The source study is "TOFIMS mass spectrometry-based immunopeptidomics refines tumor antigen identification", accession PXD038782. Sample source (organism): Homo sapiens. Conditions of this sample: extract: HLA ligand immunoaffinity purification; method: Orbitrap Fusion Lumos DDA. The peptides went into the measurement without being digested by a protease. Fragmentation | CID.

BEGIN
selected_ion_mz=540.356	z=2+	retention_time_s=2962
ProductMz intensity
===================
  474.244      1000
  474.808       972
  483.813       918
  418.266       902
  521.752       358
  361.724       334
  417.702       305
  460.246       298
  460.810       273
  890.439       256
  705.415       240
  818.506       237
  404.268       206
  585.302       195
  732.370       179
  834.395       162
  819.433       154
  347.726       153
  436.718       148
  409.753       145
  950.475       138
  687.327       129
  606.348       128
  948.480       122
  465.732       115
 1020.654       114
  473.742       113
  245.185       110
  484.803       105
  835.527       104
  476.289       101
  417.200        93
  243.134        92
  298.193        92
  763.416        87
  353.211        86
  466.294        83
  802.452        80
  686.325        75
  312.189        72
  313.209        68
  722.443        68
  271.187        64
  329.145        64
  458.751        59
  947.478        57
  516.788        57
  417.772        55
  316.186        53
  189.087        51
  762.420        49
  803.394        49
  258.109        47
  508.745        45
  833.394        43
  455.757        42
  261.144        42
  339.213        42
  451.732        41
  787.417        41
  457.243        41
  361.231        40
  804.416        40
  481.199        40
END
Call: RRPNVVLLL, 98%
Calculated mass: 1078.6975 Da
Protein: N-acetylglucosamine-6-sulfatase (GNS, P15586)
Residues: 45-53
Protein's organism: Homo sapiens
Order not shown by the fragments: P3-V5
Peak assignments: 245.185 is y2; 312.189 is b5++; 313.209 is b2; 353.211 is b6-NH3++; 361.724 is b6++; 409.753 is b7-NH3++; 418.266 is b7++; 466.294 is b8-NH3++; 474.808 is b8++; 606.348 is b5-NH3; 705.415 is b6-NH3; 722.443 is b6; 818.506 is b7-NH3; 835.527 is b7